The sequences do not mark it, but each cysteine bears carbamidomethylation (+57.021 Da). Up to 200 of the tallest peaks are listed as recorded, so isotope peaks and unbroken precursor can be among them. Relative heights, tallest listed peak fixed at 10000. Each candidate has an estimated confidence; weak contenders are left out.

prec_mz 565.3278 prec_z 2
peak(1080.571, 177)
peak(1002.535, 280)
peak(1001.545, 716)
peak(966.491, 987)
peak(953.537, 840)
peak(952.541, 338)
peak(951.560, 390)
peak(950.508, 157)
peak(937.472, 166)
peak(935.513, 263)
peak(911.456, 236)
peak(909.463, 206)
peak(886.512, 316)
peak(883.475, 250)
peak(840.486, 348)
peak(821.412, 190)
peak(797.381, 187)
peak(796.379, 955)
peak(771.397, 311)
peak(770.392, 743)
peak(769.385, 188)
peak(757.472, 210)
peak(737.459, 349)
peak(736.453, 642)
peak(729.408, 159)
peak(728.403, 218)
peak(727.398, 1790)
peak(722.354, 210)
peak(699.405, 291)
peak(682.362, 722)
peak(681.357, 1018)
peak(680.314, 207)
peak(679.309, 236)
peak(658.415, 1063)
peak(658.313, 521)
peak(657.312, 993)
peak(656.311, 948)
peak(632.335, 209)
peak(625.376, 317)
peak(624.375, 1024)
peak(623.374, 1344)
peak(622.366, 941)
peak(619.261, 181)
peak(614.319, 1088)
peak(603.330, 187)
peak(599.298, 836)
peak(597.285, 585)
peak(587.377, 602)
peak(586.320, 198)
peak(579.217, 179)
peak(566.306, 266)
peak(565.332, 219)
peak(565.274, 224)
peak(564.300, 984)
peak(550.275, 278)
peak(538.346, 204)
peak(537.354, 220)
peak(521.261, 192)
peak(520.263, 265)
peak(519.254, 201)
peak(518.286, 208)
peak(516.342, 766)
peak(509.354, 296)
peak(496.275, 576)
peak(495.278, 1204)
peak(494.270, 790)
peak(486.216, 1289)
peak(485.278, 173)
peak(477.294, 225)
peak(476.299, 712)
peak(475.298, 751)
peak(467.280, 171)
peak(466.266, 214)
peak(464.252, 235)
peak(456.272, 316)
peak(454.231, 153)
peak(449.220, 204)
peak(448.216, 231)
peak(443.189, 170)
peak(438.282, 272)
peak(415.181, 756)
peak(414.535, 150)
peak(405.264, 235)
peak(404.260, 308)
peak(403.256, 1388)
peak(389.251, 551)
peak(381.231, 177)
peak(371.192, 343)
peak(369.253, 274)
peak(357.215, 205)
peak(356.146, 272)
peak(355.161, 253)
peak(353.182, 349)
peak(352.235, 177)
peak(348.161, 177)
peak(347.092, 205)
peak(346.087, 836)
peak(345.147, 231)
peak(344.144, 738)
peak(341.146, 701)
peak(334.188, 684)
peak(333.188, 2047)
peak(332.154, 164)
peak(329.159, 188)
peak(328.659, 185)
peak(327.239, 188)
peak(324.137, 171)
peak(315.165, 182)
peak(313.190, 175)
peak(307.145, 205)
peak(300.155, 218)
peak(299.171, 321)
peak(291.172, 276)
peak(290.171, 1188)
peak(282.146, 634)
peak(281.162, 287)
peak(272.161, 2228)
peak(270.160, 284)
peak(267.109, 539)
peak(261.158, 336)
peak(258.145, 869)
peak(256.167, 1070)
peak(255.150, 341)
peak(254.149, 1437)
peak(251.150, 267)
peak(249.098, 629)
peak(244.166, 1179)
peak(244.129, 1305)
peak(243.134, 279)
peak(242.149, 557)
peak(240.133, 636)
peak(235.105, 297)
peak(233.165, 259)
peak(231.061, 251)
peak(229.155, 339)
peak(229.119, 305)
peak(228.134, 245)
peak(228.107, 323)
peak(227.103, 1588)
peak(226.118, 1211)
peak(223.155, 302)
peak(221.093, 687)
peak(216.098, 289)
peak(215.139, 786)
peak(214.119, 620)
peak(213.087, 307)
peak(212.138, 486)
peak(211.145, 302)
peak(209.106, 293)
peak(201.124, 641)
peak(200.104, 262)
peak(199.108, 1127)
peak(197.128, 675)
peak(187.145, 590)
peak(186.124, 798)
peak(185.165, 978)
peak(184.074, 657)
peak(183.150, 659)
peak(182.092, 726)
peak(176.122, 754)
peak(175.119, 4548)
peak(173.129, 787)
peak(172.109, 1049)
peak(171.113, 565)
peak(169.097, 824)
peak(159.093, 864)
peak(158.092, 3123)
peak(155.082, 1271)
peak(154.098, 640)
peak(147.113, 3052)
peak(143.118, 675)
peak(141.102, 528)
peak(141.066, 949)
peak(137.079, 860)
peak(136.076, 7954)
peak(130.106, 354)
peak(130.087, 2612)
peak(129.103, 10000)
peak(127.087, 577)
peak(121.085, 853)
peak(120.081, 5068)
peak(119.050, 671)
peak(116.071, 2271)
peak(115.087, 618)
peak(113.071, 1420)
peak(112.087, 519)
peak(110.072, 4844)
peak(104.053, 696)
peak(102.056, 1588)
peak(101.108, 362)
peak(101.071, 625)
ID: KDEVAALLE[+14.0157]K - 90%
Calculated mass: 1128.6390 Da; Precursor error: +1.8 ppm; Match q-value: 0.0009; From protein: Elongation factor 2 (cot-3, Q96X45)
Annotated peaks:
ion	m/z
a1	101.11
immonium E	102.06
y1-18	129.10
y1-17	130.09
y1-18 isotope	130.11
y1	147.11
b2-18	226.12
b2-17	227.10
b2-17 isotope	228.11
b2	244.13
y2-18	272.16
y2	290.17
y2 isotope	291.17
b3-18	355.16
b3-17	356.15
y3	403.26
y3 isotope	404.26
b4-18	454.23
y4	516.34
a6	586.32
y5	587.38
b6-17	597.29
b6	614.32
y6	658.42
a7	699.41
b7	727.40
b7 isotope	728.40
b7 2nd isotope	729.41
b8	840.49
y9	1001.55

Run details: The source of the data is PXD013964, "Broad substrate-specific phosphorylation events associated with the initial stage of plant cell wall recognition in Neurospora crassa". Origin (species): Neurospora crassa. Experimental condition: strain: FGSC 2489; genotype: wild type; medium: Vogel's salts, pre-grown on 2% sucrose; treatment: D-galacturonic acid + L-rhamnose; dose: 1 mM each; time: 2 minute. The proteins were cleaved with trypsin. The data come from Q Exactive.